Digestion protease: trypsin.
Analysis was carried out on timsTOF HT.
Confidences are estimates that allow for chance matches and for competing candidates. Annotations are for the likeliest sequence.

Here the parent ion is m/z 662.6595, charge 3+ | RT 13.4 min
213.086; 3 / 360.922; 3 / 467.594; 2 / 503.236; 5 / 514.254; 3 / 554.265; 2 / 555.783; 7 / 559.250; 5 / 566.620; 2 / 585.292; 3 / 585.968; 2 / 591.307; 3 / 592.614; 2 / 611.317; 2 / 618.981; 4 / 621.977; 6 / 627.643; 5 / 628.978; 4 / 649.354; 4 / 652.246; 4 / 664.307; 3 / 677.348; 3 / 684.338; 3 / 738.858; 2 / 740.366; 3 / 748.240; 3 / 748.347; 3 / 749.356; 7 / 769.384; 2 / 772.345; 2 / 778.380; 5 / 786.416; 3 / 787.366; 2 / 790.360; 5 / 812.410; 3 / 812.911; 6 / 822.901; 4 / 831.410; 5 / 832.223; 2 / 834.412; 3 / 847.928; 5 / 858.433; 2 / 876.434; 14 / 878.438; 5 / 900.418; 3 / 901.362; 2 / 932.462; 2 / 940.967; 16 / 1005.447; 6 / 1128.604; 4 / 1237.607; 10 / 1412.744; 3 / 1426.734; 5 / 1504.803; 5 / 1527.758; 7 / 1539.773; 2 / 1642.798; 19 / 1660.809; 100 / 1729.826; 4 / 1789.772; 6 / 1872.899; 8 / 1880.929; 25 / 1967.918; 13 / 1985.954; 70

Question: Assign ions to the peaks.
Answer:
| m/z | ion |
|---|---|
| 748.347 | y(7) |
| 1005.447 | y(9) |
| 503.236 | y(9) 2+ |
| 738.858 | y(13) 2+ |
| 1660.809 | y(15) |
| 213.086 | b(2) |
| 555.783 | b(10) 2+ |
| 684.338 | b(12) 2+ |
| 812.410 | b(14) 2+ |
| 847.928 | b(15) 2+ |
| 876.434 | b(16) 2+ |
| 1880.929 | b(17) |
| 940.967 | b(17) 2+ |
| 1642.798 | y(15)-H2O |
| 878.438 | y(16)-H2O 2+ |
| 932.462 | b(17)-NH3 2+ |
| 1985.954 | p |

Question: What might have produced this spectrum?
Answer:
#1 N[Deamidated]PLPSKETIEQEKQAGES 0.95